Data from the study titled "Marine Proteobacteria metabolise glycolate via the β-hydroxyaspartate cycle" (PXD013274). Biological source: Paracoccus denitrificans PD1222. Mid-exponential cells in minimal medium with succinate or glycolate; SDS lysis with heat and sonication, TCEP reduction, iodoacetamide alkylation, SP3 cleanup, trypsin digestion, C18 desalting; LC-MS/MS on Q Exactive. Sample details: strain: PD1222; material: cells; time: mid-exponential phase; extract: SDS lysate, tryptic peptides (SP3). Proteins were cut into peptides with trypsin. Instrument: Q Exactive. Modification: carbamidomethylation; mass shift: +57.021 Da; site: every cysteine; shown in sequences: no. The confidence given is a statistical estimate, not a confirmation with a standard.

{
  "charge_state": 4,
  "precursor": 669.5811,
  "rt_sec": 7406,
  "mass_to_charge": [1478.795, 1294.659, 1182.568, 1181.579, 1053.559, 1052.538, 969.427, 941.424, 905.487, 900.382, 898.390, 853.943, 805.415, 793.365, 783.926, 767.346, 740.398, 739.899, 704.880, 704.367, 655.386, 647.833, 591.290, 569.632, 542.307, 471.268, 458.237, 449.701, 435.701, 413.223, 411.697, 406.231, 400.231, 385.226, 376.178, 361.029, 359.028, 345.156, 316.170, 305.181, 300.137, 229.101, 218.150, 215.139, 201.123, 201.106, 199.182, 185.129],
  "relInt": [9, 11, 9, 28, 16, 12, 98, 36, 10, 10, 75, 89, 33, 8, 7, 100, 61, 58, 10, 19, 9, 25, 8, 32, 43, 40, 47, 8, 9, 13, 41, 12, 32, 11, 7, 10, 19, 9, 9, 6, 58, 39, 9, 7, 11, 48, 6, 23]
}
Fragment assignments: 185.129: int(AI); 201.106: int(PM-CO); 201.123: y2-NH3+; 218.150: y2+; 229.101: int(PM); 300.137: int(MAP); 305.181: y3+; 316.170: int(MAI); 406.231: y4+; 413.223: int(PMAI); 449.701: b8++; 569.632: y15+++; 591.290: y10++; 647.833: y11++; 704.367: y12++; 739.899: y13++; 740.398: y13++ isotope; 767.346: b7+; 805.415: y14++; 853.943: y15++; 898.390: b8+; 941.424: a9+; 969.427: b9+; 1052.538: y9+; 1181.579: y10+; 1294.659: y11+; 1478.795: y13+
Call: AGFRYGDMAPMAIIEFVERDTSAK (prob. 99%)
Modified residues: none; Chemical formula: C118H183N31O36S2; Mass error: +2.6 ppm; Source protein: Large ribosomal subunit protein bL17 (rplQ, A1B053); Species: Paracoccus denitrificans; Precursor neutral mass: 2674.295 Da; Residues the ladder does not order: A1-D7, F16-D20, A23-K24